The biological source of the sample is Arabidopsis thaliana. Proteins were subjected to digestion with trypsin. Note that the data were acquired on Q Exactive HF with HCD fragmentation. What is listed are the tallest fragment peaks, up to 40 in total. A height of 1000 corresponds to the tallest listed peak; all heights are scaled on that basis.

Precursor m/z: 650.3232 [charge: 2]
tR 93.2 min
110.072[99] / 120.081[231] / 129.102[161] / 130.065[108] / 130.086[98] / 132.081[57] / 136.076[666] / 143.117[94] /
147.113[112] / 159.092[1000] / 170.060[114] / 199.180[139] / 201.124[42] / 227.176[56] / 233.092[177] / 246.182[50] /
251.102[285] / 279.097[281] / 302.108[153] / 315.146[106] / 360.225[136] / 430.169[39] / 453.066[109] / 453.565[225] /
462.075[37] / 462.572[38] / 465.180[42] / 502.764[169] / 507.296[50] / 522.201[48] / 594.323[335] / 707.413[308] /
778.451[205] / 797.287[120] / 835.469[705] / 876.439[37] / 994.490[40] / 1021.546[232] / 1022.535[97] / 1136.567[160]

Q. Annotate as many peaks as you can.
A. 147.113 -> y1+, 246.182 -> y2+, 360.225 -> y3+, 507.296 -> y4+, 594.323 -> y5+, 707.413 -> y6+, 778.451 -> y7+, 835.469 -> y8+, 1021.546 -> y9+, 1136.567 -> y10+, 279.097 -> b2+, 465.180 -> b3+, 522.201 -> b4+, 129.102 -> y1-H2O+, 130.086 -> y1-NH3+, 502.764 -> y9-NH3++, 251.102 -> a2+, 201.124 -> internal-LS, 315.146 -> internal-WGA, 120.081 -> Imm-F, 136.076 -> Imm-Y, 159.092 -> Imm-W

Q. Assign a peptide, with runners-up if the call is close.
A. YDWGALSFNVK
Posterior probability: 0.99

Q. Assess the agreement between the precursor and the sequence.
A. Error in ppm: +1.8 (calculated m/z 650.3220).

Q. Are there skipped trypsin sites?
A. No, none.

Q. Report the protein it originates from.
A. Indole-3-acetaldehyde oxidase (AAO1, Q7G193), residues 922 to 932; it is shared, with other genes numbering 4.

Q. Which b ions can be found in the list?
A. b2, b3 and b4.